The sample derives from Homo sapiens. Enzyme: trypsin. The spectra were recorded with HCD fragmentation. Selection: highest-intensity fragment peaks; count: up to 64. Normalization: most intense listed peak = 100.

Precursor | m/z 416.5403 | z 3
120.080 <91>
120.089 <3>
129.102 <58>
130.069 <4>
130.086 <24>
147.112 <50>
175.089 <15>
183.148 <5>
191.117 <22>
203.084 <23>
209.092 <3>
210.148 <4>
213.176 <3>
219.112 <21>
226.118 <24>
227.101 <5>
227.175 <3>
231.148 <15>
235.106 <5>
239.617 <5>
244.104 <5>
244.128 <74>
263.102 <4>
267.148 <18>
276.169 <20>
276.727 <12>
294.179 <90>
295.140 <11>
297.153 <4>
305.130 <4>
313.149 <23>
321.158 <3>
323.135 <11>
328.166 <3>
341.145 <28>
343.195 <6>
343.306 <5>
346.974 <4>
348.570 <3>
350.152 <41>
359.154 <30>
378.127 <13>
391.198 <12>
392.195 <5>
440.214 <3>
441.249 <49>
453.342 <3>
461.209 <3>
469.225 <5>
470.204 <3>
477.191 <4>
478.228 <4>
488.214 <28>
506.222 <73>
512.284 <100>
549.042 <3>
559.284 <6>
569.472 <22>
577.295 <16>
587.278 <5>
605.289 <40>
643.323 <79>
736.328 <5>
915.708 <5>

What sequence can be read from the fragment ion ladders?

The precursor at m/z 416.5403 with charge 3+ has a neutral mass of 1246.599 Da.

y series, C-terminal residue first, counted from water plus a proton (19.018):
y1 147.112: +128.094 = K
y2 294.179: +147.067 = F
y3 441.249: +147.070 = F
y4 512.284: +71.035 = A
y5 643.323: +131.039 = M
Remainder from the last y ion to MH+: 604.28 = an open gap

b ladder from the N-terminus, baseline proton = 1.007:
b2 244.128: +243.121 = a gap (could be D + K, or G + W, or R + S, in either order)
b3 359.154: +115.026 = D
b4 506.222: +147.068 = F
b5 605.289: +99.067 = V
b6 736.328: +131.039 = M

That gives [243.121]DFVMAFFK; these steps do not settle the rest.

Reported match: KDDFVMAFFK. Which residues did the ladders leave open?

243.121 Da is KD, whose residues add up to 243.122.
Whole peptide: calculated 1246.606 Da, measured 1246.599.

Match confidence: firm
Assignments: y1 147.112; y2 294.179; y3 441.249; y4 512.284; y5 643.323; b2 244.128; b3 359.154; b4 506.222; b5 605.289; b6 736.328; y1-H2O 129.102; y1-NH3 130.086; y2-H2O 276.169; b2-H2O 226.118; b2-NH3 227.101; b3-H2O 341.145; b4-H2O 488.214; b5-H2O 587.278; a4 478.228; a5 577.295; int MA-CO 175.089; int AF-CO 191.117; int MA 203.084; int AF 219.112; int DF-CO 235.106; int DF 263.102; int FF-CO 267.148; int FF 295.140; int MAF 350.152; int DDF 378.127; immonium F 120.080